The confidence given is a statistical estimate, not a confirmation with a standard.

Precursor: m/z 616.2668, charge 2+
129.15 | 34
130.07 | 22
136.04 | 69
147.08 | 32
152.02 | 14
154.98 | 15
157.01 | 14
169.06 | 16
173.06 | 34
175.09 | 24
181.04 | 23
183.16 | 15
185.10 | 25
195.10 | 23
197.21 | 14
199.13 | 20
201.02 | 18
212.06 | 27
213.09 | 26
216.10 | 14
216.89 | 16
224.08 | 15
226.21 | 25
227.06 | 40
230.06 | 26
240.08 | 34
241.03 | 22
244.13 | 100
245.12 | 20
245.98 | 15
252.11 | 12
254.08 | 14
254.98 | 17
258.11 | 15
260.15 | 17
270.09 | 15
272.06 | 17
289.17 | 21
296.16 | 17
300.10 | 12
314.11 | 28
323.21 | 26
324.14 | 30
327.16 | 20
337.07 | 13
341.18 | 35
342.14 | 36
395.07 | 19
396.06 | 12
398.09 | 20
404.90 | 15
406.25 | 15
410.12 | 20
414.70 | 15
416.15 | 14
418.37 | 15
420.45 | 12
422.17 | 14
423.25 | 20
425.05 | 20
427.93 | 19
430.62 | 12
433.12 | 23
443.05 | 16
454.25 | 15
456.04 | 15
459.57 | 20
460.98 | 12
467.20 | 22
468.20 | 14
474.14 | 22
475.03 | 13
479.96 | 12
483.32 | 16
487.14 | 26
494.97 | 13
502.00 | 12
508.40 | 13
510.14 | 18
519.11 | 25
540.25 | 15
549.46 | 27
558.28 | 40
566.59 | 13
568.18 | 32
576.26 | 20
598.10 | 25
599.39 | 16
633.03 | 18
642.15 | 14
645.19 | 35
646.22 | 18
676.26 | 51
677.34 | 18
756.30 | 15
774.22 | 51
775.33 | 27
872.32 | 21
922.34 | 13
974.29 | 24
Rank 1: QETVSDFT[Phospho]PK 98%
Chemical formula: C50H79N12O22P; Precursor mass error: +1.7 ppm; Matched intensity: 23%; Cleavages seen: 5 of 9; Source protein: Pre-mRNA-processing factor 40 homolog A (Prpf40a, Q9R1C7); Residues: 362-371; Protein's organism: Mus musculus; Measured neutral mass: 1230.519 Da; Order not fixed by the main ion series: Q1-E2, T3-V4, S5-F7
Annotation: y1-H2O (129.15), y1 (147.08), a2 (230.06), b2-H2O (240.08), y2 (244.13), b2 (258.11), y3-H3PO4 (327.16), b3-H2O (341.18), b3-NH3 (342.14), y3 (425.05), y6-H3PO4 (676.26), y6-H3PO4 13C (677.34), y6 (774.22), y8 (974.29)

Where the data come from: Organism(s): Mus musculus. Sample details: material: endothelial cells; extract: phosphopeptide enrichment, TiO2. Spectrometer: Orbitrap Fusion Lumos. MS2 resolution: low (0.5 m/z tolerance).